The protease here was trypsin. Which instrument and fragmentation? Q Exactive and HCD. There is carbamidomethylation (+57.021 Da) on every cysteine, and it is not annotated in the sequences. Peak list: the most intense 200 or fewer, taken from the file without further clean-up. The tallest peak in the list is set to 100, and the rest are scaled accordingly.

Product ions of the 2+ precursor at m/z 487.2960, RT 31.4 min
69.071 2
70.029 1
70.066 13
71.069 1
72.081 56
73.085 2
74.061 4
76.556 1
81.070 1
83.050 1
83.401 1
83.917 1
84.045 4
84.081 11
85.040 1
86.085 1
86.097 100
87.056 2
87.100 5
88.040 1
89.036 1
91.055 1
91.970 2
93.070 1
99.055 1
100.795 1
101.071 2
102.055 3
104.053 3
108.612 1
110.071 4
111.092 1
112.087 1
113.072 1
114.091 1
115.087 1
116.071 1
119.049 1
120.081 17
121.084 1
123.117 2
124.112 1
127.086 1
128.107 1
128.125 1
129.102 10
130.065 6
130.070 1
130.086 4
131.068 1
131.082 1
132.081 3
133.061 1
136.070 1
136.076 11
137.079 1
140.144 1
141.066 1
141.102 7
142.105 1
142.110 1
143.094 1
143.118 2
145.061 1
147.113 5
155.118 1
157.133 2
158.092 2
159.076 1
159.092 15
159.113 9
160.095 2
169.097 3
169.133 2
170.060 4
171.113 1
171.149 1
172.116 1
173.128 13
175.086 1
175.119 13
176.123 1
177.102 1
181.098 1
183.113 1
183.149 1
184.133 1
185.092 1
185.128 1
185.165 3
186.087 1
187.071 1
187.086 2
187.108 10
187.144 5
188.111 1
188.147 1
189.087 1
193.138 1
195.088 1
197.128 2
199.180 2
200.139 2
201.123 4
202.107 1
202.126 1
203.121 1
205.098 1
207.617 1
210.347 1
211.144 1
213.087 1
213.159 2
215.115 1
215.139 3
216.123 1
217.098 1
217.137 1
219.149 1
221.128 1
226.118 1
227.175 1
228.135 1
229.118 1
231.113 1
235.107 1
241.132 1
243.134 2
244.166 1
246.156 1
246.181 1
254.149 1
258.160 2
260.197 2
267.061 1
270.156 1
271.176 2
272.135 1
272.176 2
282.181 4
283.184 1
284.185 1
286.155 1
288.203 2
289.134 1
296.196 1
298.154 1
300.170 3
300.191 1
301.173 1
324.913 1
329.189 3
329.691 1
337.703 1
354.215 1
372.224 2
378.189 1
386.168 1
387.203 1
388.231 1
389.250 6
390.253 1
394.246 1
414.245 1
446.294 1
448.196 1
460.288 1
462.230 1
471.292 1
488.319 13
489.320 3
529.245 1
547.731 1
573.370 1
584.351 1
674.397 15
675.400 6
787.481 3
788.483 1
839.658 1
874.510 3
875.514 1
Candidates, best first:
1) VSIWVTLR - 98%
Molecular formula: C46H76N12O11; Cleavages seen: 6 of 7; Precursor neutral mass: 972.577 Da; Order not fixed by the main ion series: W4-V5
Peak assignments:
- 175.119: y1
- 288.203: y2
- 389.250: y3
- 674.397: y5
- 337.703: y5++
- 787.481: y6
- 394.246: y6++
- 874.510: y7
- 187.108: b2
- 300.191: b3
- 158.092: y1-NH3
- 271.176: y2-NH3
- 372.224: y3-NH3
- 471.292: y4-NH3
- 329.189: y5-NH3++
- 169.097: b2-H2O
- 282.181: b3-H2O
- 159.113: a2
- 173.128: internal SI-CO
- 183.113: internal SI-H2O
- 187.144: internal TL-CO
- 197.128: internal TL-H2O
- 201.123: internal SI
- 215.139: internal TL
- 258.160: internal WV-CO
- 272.176: internal IW-CO
- 286.155: internal WV
- 300.170: internal IW
- 387.203: internal SIW
- 72.081: imm(V)
- 74.061: imm(T)
- 86.097: imm(L/I)
- 112.087: imm(R-NH3)
- 159.092: imm(W)
- 73.085: imm(V) isotope
- 87.100: imm(L/I) isotope
- 160.095: imm(W) isotope
- 176.123: y1 isotope
- 188.111: b2 isotope
- 188.147: internal TL-CO isotope
- 202.126: internal SI isotope
- 283.184: b3-H2O isotope
- 301.173: internal IW isotope
- 329.691: y5-NH3++ isotope
- 390.253: y3 isotope
- 675.400: y5 isotope
- 788.483: y6 isotope
- 875.514: y7 isotope